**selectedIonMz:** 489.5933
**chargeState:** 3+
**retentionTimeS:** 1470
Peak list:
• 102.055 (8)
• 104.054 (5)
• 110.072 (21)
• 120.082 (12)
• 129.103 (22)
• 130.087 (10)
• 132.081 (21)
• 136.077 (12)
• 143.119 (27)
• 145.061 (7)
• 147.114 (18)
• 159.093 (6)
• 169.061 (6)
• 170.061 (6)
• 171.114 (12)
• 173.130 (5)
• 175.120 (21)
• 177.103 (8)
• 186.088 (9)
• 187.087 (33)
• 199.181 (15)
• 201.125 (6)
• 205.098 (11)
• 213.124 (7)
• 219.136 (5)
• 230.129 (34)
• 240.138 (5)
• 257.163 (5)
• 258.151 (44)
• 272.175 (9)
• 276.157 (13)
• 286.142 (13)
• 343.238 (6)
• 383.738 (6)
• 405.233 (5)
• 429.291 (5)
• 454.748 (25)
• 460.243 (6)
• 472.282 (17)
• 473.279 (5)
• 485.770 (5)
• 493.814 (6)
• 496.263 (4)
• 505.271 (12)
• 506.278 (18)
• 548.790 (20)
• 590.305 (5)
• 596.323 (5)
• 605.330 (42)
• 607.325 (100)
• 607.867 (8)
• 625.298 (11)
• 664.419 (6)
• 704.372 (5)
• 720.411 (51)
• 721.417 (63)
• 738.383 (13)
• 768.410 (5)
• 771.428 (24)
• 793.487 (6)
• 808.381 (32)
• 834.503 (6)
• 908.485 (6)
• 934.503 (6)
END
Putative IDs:
  AWLSTHGELPVEK (99%)
Modified residues: none
Precursor mass error: +1.0 ppm
Share of listed intensity explained: 34%
Backbone bonds with an ion: 8 of 12
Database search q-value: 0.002
Neutral mass: 1465.758 Da
Termini: one end was not made by the enzyme
Residues the ladder does not order: A1-W2, G7-L9, P10-V11
Peak labels: 147.114 -> y1, 276.157 -> y2, 472.282 -> y4, 771.428 -> y7, 908.485 -> y8, 454.748 -> y8++, 505.271 -> y9++, 548.790 -> y10++, 605.330 -> y11++, 596.323 -> b11++, 129.103 -> y1-H2O, 130.087 -> y1-NH3, 258.151 -> y2-H2O, 496.263 -> y9-H2O++, 230.129 -> a2, 102.055 -> imm(E), 110.072 -> imm(H), 159.093 -> imm(W)

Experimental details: The sample was sourced from Desulfofundulus sp. TPOSR. Experimental condition: strain: TPOSR (DSM 110707); genome: GCF_011393055.1; material: cells; treatment: lactate (20 mM) as electron donor; time: mid-exponential phase. Proteolysis: trypsin. How were the spectra acquired? On Orbitrap Exploris 480, using HCD.